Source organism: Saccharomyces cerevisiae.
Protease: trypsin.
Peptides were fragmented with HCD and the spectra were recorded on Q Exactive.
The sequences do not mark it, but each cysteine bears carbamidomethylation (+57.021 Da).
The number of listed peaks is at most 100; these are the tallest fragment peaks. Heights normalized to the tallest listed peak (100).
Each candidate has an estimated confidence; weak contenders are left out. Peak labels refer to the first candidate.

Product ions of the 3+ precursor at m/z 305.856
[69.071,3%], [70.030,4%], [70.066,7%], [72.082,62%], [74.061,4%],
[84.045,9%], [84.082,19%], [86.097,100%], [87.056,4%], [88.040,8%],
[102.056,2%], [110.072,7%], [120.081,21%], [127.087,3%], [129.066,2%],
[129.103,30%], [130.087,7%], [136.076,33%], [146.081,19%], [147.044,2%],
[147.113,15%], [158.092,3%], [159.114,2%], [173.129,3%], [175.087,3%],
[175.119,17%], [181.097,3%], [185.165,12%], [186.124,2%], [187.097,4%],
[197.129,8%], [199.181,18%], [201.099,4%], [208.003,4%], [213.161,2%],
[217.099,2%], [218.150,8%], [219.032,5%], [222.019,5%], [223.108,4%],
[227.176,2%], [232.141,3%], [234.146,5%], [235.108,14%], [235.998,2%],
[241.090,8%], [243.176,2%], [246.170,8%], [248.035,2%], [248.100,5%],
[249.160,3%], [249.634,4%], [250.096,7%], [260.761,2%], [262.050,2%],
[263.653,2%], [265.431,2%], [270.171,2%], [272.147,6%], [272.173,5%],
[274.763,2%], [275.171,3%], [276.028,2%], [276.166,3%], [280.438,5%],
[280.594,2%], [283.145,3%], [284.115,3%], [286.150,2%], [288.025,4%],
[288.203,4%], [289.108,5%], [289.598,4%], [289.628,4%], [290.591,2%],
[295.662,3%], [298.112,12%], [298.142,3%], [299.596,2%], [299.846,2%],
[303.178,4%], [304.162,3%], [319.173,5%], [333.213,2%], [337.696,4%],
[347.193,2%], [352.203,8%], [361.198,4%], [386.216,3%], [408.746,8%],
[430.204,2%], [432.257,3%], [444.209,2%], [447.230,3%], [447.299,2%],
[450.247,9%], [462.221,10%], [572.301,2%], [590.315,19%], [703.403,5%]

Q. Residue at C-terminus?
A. Lysine [K].

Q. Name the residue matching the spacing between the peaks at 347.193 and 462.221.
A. They sit 115.028 apart, and that matches aspartate (D) (residue mass 115.027).

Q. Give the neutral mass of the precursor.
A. The m/z less the proton mass (1.00728), all multiplied by 3, is 914.546 Da.

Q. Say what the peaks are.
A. immonium L/I 86.097 | immonium V 72.082 | y(1)-H2O 129.103 | y(5) 590.315 | immonium K-NH3 84.082 | y(1) 147.113 | a(2) 185.165 | y(4) 462.221 | immonium E-H2O 84.045 | y(6)++ 352.203 | immonium D 88.040 | y(2) 218.150 | y(7)++ 408.746 | y(1)-NH3 130.087 | y(6) 703.403 | y(1)++ 74.061 | y(5)++ 295.662 | y(3) 347.193 | immonium E 102.056 | y(5)-H2O 572.301 | b(2) 213.161 | y(4)-H2O 444.209

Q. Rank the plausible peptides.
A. VLIKDEAK
Conf.: 99%

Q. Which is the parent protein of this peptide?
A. Protein phosphatase PP2A regulatory subunit A (TPD3, P31383), residues 587 to 594.

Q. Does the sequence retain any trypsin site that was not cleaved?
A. Missed sites: 1, after K4.

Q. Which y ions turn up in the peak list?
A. y1, y2, y3, y4, y5, y6 and y7.

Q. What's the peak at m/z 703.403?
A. The peak at m/z 703.403 belongs to y(6), i.e. the last 6 residues (IKDEAK), charge 1+.